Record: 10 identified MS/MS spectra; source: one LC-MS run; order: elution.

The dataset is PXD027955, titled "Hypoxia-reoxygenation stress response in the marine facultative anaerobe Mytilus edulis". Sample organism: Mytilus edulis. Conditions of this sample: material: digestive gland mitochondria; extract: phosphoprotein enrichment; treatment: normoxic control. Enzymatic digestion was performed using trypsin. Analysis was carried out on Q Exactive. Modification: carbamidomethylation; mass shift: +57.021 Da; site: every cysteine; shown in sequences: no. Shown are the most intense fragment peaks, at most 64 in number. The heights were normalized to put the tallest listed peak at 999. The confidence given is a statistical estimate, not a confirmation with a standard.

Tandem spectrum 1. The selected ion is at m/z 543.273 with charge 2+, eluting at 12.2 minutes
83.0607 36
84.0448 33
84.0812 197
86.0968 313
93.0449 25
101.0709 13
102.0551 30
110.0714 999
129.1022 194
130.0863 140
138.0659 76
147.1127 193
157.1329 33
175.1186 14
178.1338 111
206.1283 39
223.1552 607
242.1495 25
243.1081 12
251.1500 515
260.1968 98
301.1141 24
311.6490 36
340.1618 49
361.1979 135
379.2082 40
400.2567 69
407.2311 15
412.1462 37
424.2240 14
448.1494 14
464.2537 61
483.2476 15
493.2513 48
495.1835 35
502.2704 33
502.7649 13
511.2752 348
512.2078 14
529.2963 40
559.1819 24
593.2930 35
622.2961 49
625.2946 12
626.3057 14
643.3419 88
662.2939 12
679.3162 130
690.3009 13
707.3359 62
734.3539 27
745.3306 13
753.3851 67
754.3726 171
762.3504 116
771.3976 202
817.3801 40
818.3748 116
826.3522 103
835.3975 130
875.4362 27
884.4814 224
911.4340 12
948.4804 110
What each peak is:
* 147.1127 = y1 +K
* 260.1968 = y2 +I
* 407.2311 = y3 +M[Oxidation]
* 464.2537 = y4 +G
* 593.2930 = y5 +E
* 707.3359 = y6 +N
* 835.3975 = y7 +Q
* 948.4804 = y8 +L
* 251.1500 = b2 +HL
* 379.2082 = b3 +Q
* 493.2513 = b4 +N
* 622.2961 = b5 +E
* 311.6490 = b5²⁺
* 679.3162 = b6 +G
* 340.1618 = b6²⁺
* 826.3522 = b7 +M[Oxidation]
* 129.1022 = y1-H2O
* 130.0863 = y1-NH3
* 400.2567 = y4-CH4SO
* 529.2963 = y5-CH4SO
* 643.3419 = y6-CH4SO
* 771.3976 = y7-CH4SO
* 817.3801 = y7-H2O
* 818.3748 = y7-NH3
* 884.4814 = y8-CH4SO
* 361.1979 = b3-H2O
* 662.2939 = b6-NH3
* 762.3504 = b7-CH4SO
* 875.4362 = b8-CH4SO
* 223.1552 = a2
* 511.2752 = precursor-CH4SO²⁺
* 242.1495 = int(LQ)
* 243.1081 = int(QN)
* 301.1141 = int(NEG)
* 448.1494 = int(NEGM[Oxidation])
* 84.0448 = Imm-E-H2O
* 84.0812 = Imm-K-NH3
* 86.0968 = Imm-L/I
* 101.0709 = Imm-Q
* 102.0551 = Imm-E
* 110.0714 = Imm-H
Matches: {"HLQNEGM[Oxidation]IK": 0.99}
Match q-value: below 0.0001

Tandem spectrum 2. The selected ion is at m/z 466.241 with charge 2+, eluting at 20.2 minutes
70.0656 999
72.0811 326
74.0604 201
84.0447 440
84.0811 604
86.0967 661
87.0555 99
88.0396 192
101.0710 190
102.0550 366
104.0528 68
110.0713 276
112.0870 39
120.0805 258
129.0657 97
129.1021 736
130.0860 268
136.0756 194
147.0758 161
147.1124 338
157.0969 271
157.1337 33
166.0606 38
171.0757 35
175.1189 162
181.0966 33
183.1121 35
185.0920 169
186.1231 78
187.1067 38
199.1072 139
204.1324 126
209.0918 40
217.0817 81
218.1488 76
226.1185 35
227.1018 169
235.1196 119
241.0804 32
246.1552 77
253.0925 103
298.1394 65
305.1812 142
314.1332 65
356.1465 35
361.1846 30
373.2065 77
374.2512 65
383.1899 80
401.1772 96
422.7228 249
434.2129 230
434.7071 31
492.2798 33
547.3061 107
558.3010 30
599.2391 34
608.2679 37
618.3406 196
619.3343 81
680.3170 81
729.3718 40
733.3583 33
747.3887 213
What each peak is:
* 147.1124 = y1 +K
* 218.1488 = y2 +A
* 305.1812 = y3 +S
* 547.3061 = y5 +IE
* 618.3406 = y6 +A
* 747.3887 = y7 +E
* 422.7228 = y8²⁺ +P
* 185.0920 = b2 +SP
* 314.1332 = b3 +E
* 129.1021 = y1-H2O
* 130.0860 = y1-NH3
* 729.3718 = y7-H2O
* 157.0969 = a2
* 298.1394 = int(PEA)
* 70.0656 = Imm-P
* 84.0447 = Imm-E-H2O
* 84.0811 = Imm-K-NH3
* 86.0967 = Imm-L/I
* 102.0550 = Imm-E
Matches: {"SPEAIESAK": 0.99}
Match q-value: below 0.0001

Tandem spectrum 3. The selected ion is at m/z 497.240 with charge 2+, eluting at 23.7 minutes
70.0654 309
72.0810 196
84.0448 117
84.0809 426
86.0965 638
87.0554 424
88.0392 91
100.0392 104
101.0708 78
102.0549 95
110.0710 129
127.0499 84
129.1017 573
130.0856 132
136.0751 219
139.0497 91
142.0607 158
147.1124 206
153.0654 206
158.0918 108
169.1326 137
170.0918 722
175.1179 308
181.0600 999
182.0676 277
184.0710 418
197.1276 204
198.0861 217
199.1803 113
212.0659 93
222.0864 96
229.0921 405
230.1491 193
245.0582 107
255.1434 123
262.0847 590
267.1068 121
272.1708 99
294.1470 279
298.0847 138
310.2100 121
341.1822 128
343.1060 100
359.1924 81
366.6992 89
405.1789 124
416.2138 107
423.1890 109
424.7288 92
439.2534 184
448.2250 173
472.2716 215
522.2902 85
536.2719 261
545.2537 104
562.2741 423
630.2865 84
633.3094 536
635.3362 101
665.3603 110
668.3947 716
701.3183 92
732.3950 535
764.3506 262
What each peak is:
* 147.1124 = y1 +K
* 294.1470 = y2 +M[Oxidation]
* 423.1890 = y3 +E
* 536.2719 = y4 +L
* 635.3362 = y5 +V
* 732.3950 = y6 +P
* 366.6992 = y6²⁺
* 262.0847 = b2 +NM[Oxidation]
* 129.1017 = y1-H2O
* 130.0856 = y1-NH3
* 230.1491 = y2-CH4SO
* 359.1924 = y3-CH4SO
* 405.1789 = y3-H2O
* 472.2716 = y4-CH4SO
* 668.3947 = y6-CH4SO
* 198.0861 = b2-CH4SO
* 245.0582 = b2-NH3
* 87.0554 = a1
* 310.2100 = int(PVL)
* 439.2534 = int(PVLE)
* 70.0654 = Imm-P
* 72.0810 = Imm-V
* 84.0448 = Imm-E-H2O
* 84.0809 = Imm-K-NH3
* 86.0965 = Imm-L/I
* 102.0549 = Imm-E
Matches: {"NM[Oxidation]PVLEM[Oxidation]K": 0.99}
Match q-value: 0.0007

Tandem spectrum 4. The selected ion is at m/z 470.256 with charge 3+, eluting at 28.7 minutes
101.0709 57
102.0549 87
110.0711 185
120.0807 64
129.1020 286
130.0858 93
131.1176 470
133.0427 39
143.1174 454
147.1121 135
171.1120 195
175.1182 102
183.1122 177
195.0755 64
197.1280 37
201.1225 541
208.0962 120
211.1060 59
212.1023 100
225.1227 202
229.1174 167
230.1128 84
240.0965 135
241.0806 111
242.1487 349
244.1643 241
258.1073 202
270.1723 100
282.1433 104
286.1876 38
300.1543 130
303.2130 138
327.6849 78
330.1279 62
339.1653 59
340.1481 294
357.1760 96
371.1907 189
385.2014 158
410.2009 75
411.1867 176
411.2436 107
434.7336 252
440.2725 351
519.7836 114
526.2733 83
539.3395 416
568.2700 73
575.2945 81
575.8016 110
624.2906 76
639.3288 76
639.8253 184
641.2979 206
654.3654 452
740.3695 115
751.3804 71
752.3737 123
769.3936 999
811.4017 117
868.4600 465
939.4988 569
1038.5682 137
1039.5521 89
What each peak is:
* 147.1121 = y1 +K
* 303.2130 = y2 +R
* 440.2725 = y3 +H
* 539.3395 = y4 +V
* 270.1723 = y4²⁺
* 654.3654 = y5 +D
* 327.6849 = y5²⁺
* 769.3936 = y6 +D
* 385.2014 = y6²⁺
* 868.4600 = y7 +V
* 434.7336 = y7²⁺
* 939.4988 = y8 +A
* 1038.5682 = y9 +V
* 519.7836 = y9²⁺
* 242.1487 = b2 +IQ
* 371.1907 = b3 +E
* 129.1020 = y1-H2O
* 130.0858 = y1-NH3
* 286.1876 = y2-NH3
* 751.3804 = y6-H2O
* 752.3737 = y6-NH3
* 639.3288 = y11-H2O²⁺
* 639.8253 = y11-NH3²⁺
* 225.1227 = b2-NH3
* 143.1174 = int(VA-CO)
* 171.1120 = int(VA)
* 201.1225 = int(EV-CO)
* 211.1060 = int(EV-H2O)
* 229.1174 = int(EV)
* 230.1128 = int(QE-CO)
* 240.0965 = int(QE-H2O)
* 258.1073 = int(QE)
* 282.1433 = int(EVA-H2O)
* 300.1543 = int(EVA)
* 330.1279 = int(VDD)
* 339.1653 = int(QEV-H2O)
* 357.1760 = int(QEV)
* 101.0709 = Imm-Q
* 102.0549 = Imm-E
* 110.0711 = Imm-H
Matches: {"IQEVAVDDVHRK": 0.99}
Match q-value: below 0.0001

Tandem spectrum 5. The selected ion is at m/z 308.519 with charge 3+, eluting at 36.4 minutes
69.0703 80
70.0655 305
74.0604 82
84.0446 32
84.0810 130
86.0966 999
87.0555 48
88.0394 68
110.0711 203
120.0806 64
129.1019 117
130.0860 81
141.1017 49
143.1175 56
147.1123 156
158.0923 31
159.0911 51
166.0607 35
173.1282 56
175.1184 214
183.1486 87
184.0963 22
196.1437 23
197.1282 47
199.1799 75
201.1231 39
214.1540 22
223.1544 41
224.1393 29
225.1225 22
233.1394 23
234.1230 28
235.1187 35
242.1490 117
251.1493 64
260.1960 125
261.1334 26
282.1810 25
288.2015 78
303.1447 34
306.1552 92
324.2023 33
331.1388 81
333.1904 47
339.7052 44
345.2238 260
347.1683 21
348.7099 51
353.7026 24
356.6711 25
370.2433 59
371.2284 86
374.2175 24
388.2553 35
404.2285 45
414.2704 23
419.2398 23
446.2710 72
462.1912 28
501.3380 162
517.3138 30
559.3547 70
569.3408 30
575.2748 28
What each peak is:
* 175.1184 = y1 +R
* 288.2015 = y2 +I
* 345.2238 = y3 +G
* 446.2710 = y4 +T
* 559.3547 = y5 +L
* 348.7099 = y6²⁺ +H
* 158.0923 = y1-NH3
* 339.7052 = y6-H2O²⁺
* 87.0555 = a1
* 74.0604 = Imm-T
* 86.0966 = Imm-L/I
* 110.0711 = Imm-H
Matches: {"NIHLTGIR": 0.99}
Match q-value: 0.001
Protein's organism: Mytilus edulis

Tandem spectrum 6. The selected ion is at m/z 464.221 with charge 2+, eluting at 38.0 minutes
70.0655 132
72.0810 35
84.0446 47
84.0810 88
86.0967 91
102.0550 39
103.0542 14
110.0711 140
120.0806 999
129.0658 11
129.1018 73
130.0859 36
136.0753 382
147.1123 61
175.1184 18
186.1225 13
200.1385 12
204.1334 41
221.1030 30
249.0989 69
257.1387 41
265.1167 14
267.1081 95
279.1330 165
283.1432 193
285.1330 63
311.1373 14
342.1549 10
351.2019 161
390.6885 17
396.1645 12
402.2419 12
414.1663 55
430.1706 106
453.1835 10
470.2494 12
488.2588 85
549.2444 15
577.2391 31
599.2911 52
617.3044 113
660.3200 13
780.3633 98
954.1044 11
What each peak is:
* 147.1123 = y1 +K
* 204.1334 = y2 +G
* 351.2019 = y3 +F
* 488.2588 = y4 +H
* 617.3044 = y5 +E
* 780.3633 = y6 +Y
* 390.6885 = y6²⁺
* 311.1373 = b2 +FY
* 577.2391 = b4 +EH
* 129.1018 = y1-H2O
* 130.0859 = y1-NH3
* 186.1225 = y2-H2O
* 470.2494 = y4-H2O
* 599.2911 = y5-H2O
* 283.1432 = a2
* 549.2444 = a4
* 249.0989 = int(EH-H2O)
* 257.1387 = int(HF-CO)
* 267.1081 = int(EH)
* 285.1330 = int(HF)
* 342.1549 = int(HFG)
* 430.1706 = int(YEH)
* 84.0446 = Imm-E-H2O
* 84.0810 = Imm-K-NH3
* 102.0550 = Imm-E
* 110.0711 = Imm-H
* 120.0806 = Imm-F
* 136.0753 = Imm-Y
Matches: {"FYEHFGK": 0.99}
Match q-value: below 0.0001
Protein's organism: Mytilus edulis

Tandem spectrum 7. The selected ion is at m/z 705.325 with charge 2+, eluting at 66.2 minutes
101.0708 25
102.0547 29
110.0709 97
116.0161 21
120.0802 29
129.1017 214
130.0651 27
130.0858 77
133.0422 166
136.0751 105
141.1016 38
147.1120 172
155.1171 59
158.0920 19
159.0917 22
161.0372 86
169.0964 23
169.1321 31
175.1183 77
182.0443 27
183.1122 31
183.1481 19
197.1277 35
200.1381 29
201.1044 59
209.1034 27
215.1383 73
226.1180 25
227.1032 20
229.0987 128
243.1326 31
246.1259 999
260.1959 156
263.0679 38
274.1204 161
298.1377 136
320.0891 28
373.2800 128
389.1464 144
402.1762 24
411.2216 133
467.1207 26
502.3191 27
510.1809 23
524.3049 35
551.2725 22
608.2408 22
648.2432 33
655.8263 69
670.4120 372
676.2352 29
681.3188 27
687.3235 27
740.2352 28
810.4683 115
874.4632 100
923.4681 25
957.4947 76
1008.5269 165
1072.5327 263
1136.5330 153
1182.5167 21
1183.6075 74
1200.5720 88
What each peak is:
* 147.1120 = y1 +K
* 260.1959 = y2 +L
* 373.2800 = y3 +I
* 502.3191 = y4 +E
* 670.4120 = y6 +PA
* 874.4632 = y8 +GM[Oxidation]
* 1136.5330 = y10 +DM[Oxidation]
* 274.1204 = b2 +CI
* 389.1464 = b3 +D
* 740.2352 = b6 +M[Oxidation]GM[Oxidation]
* 129.1017 = y1-H2O
* 130.0858 = y1-NH3
* 810.4683 = y8-CH4SO
* 1072.5327 = y10-CH4SO
* 676.2352 = b6-CH4SO
* 133.0422 = a1
* 246.1259 = a2
* 141.1016 = int(PA-CO)
* 169.0964 = int(PA)
* 215.1383 = int(EI-CO)
* 243.1326 = int(EI)
* 263.0679 = int(DM[Oxidation])
* 298.1377 = int(PAE)
* 320.0891 = int(DM[Oxidation]G)
* 411.2216 = int(PAEI)
* 467.1207 = int(DM[Oxidation]GM[Oxidation])
* 524.3049 = int(PAEIL)
* 102.0547 = Imm-E
Matches: {"CIDM[Oxidation]GM[Oxidation]PAEILK": 0.99}
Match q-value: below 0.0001
Protein's organism: Mytilus edulis

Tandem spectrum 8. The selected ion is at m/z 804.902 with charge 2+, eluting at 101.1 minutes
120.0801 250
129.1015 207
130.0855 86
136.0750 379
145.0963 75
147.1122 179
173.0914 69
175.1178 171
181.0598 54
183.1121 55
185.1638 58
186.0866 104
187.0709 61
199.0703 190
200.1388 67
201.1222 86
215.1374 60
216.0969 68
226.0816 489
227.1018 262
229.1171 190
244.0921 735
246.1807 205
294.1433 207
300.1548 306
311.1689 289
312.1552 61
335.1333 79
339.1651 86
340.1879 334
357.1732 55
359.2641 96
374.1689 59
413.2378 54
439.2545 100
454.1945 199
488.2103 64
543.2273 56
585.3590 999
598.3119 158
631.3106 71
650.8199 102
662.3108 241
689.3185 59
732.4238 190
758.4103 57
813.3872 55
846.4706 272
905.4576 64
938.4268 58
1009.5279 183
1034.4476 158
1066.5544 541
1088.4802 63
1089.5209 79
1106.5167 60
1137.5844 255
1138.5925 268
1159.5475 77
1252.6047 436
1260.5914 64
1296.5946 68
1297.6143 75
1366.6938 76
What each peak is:
* 147.1122 = y1 +K
* 246.1807 = y2 +V
* 359.2641 = y3 +I
* 585.3590 = y5 +PE
* 732.4238 = y6 +F
* 846.4706 = y7 +N
* 1009.5279 = y8 +Y
* 1066.5544 = y9 +G
* 1137.5844 = y10 +A
* 1252.6047 = y11 +D
* 244.0921 = b2 +EN
* 357.1732 = b3 +I
* 129.1015 = y1-H2O
* 130.0855 = y1-NH3
* 226.0816 = b2-H2O
* 339.1651 = b3-H2O
* 454.1945 = b4-H2O
* 216.0969 = a2
* 187.0709 = int(DA)
* 201.1222 = int(ID-CO)
* 227.1018 = int(PE)
* 229.1171 = int(ID)
* 300.1548 = int(IDA)
* 335.1333 = int(GYN)
* 340.1879 = int(PEI)
* 374.1689 = int(FPE)
* 439.2545 = int(PEIV)
* 488.2103 = int(NFPE)
* 120.0801 = Imm-F
* 136.0750 = Imm-Y
* 1138.5925 = y10 M+1
Matches: {"ENIDAGYNFPEIVK": 0.99}
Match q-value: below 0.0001
Protein's organism: Mytilus edulis

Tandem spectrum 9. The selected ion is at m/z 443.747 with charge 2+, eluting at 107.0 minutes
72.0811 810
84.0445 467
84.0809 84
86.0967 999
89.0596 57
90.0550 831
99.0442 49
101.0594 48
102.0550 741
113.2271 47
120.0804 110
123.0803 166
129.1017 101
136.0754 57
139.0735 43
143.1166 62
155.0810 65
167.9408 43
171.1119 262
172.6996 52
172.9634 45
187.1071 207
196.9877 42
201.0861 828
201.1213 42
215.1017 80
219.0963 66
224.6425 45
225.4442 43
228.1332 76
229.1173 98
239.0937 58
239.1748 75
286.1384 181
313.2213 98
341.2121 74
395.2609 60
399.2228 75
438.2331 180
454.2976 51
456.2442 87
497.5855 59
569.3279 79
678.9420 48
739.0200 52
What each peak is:
* 90.0550 = y1 +A
* 219.0963 = y2 +E
* 171.1119 = b2 +IG
* 341.2121 = b4 +LG
* 454.2976 = b5 +L
* 569.3279 = b6 +D
* 201.0861 = y2-H2O
* 143.1166 = a2
* 313.2213 = a4
* 187.1071 = int(DV-CO)
* 201.1213 = int(LD-CO)
* 215.1017 = int(DV)
* 228.1332 = int(GLG)
* 229.1173 = int(LD)
* 286.1384 = int(GLD)
* 399.2228 = int(LGLD)
* 72.0811 = Imm-V
* 84.0445 = Imm-E-H2O
* 86.0967 = Imm-L/I
* 102.0550 = Imm-E
Matches: {"IGLGLDVEA": 0.99}
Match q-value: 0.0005
Protein's organism: Mytilus edulis

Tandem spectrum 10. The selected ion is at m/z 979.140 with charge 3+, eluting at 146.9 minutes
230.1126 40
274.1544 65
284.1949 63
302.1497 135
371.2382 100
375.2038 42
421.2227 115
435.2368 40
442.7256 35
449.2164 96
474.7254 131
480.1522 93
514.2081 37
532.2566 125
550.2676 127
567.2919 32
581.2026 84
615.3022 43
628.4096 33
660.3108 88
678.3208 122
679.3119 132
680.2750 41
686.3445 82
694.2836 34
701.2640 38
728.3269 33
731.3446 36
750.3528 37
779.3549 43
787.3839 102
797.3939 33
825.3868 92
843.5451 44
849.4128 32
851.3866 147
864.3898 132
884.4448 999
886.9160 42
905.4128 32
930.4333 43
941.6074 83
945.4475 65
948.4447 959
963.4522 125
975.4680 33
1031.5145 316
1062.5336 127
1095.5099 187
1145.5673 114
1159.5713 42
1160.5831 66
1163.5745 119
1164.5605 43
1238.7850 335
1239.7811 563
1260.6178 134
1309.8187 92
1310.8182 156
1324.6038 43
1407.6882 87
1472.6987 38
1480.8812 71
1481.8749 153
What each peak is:
* 435.2368 = y3 +IM[Oxidation]R
* 550.2676 = y4 +D
* 679.3119 = y5 +E
* 750.3528 = y6 +A
* 851.3866 = y7 +T
* 948.4447 = y8 +P
* 474.7254 = y8²⁺
* 1095.5099 = y9 +F
* 1324.6038 = y11 +TQ
* 886.9160 = y15²⁺
* 284.1949 = b3 +AVL
* 864.3898 = b8
* 963.4522 = b9 +V
* 1062.5336 = b10 +V
* 1163.5745 = b11 +T
* 1260.6178 = b12 +P
* 371.2382 = y3-CH4SO
* 532.2566 = y4-H2O
* 686.3445 = y6-CH4SO
* 884.4448 = y8-CH4SO
* 930.4333 = y8-H2O
* 442.7256 = y8-CH4SO²⁺
* 1031.5145 = y9-CH4SO
* 1159.5713 = y10-CH4SO
* 1407.6882 = y12-CH4SO
* 731.3446 = b7-H2O
* 945.4475 = b9-H2O
* 1145.5673 = b11-H2O
* 302.1497 = int(PGF)
* 449.2164 = int(PGFF)
* 480.1522 = int(CFGD)
* 678.3208 = int(PGFFTQ)
Matches: {"AVLTCFGDVVTPGFFTQFPTAEDIM[Oxidation]R": 0.99}
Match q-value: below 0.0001
Protein's organism: Mytilus edulis
Further peaks fit a co-eluting peptide: EGAAM[Oxidation]GNAPSIVTILNLIR/2 at m/z 978.53, with y5 628.4096, y8 941.6074, y11 1238.7850, y12 1309.8187, y14 1480.8812